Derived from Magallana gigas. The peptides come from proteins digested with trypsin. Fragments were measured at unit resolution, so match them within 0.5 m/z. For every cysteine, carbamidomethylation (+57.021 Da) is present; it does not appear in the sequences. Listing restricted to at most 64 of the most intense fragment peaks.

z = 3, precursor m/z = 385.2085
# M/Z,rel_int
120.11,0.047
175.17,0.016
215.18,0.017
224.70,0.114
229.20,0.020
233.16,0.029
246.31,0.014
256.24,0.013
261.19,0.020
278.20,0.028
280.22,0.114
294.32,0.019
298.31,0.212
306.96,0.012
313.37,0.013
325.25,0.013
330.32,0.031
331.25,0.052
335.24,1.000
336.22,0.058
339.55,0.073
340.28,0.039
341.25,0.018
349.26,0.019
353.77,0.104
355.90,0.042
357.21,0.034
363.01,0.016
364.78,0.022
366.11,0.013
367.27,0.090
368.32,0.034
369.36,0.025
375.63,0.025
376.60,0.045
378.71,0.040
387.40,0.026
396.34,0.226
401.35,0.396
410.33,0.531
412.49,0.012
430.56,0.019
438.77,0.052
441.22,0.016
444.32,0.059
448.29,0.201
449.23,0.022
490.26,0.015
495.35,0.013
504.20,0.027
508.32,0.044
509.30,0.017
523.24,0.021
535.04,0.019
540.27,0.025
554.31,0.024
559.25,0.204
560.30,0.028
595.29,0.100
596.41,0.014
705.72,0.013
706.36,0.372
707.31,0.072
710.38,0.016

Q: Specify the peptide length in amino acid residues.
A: It contains 10 residues.

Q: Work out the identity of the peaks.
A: 278.20: y2, 335.24: y3, 448.29: y4, 224.70: y4²⁺, 595.29: y5, 298.31: y5²⁺, 710.38: y6, 355.90: y6²⁺, 331.25: b3, 444.32: b4, 559.25: b5, 280.22: b5²⁺, 706.36: b6, 353.77: b6²⁺, 410.33: b7²⁺, 438.77: b8²⁺, 261.19: y2-NH3, 401.35: b7-H2O²⁺, 120.11: Imm-F, 449.23: y4 iso1, 560.30: b5 iso1, 596.41: y5 iso1, 707.31: b6 iso1

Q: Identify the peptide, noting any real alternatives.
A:
1. KAMLDFIGMK, probability 99%

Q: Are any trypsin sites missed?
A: Total missed: 1 (after K1).

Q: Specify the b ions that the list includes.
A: b3, b4, b5, b6, b7 and b8.

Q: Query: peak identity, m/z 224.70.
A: The identity of the m/z 224.70 peak is y4²⁺: the last 4 residues (IGMK), charge 2+.